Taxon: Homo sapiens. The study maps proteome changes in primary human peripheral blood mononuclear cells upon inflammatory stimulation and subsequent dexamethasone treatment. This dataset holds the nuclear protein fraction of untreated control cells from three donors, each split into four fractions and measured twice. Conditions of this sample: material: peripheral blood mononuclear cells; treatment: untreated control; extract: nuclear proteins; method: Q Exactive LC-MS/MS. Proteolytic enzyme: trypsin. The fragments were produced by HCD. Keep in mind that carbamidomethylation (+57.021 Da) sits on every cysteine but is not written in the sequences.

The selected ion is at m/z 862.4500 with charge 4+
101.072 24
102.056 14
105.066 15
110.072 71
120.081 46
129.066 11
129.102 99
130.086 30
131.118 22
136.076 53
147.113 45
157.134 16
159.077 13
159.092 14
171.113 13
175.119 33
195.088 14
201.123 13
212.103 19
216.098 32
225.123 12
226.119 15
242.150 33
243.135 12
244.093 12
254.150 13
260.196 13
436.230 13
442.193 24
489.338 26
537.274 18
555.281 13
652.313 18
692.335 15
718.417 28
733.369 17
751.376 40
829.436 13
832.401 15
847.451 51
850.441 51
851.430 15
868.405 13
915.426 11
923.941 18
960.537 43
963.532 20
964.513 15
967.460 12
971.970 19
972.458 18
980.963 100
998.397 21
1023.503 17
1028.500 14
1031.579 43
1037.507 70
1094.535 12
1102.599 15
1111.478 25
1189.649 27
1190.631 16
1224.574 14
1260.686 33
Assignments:
- 101.072: imm(Q)
- 102.056: imm(E)
- 110.072: imm(H)
- 129.102: y1-H2O
- 130.086: y1-NH3
- 147.113: y1
- 159.077: internal AS
- 195.088: internal GH
- 201.123: internal IS
- 216.098: internal EN-CO
- 225.123: b2-NH3
- 242.150: b2
- 243.135: internal LE
- 244.093: internal EN
- 260.196: y2
- 436.230: b4
- 442.193: internal PTEN
- 489.338: y4
- 537.274: b5
- 555.281: internal PTENI
- 652.313: b6
- 718.417: y6
- 733.369: b7-H2O
- 751.376: b7
- 829.436: y7-H2O
- 847.451: y7
- 850.441: b8
- 915.426: b17-NH3++
- 923.941: b17++
- 960.537: y8
- 963.532: b9
- 964.513: y18++
- 971.970: b18-H2O++
- 972.458: b18-NH3++
- 980.963: b18++
- 1028.500: b19-H2O++
- 1031.579: y9
- 1037.507: b19++
- 1102.599: y10
- 1189.649: y11
- 1260.686: y12
Rank 1: LQGHTDVVISTACHPTENIIASAALENDKTIK
Conf.: fairly confident
Elemental formula: C147H244N42O51S | Calculated monoisotopic mass: 3445.7511 Da | Explained intensity: 73% | Bond coverage: 21 of 31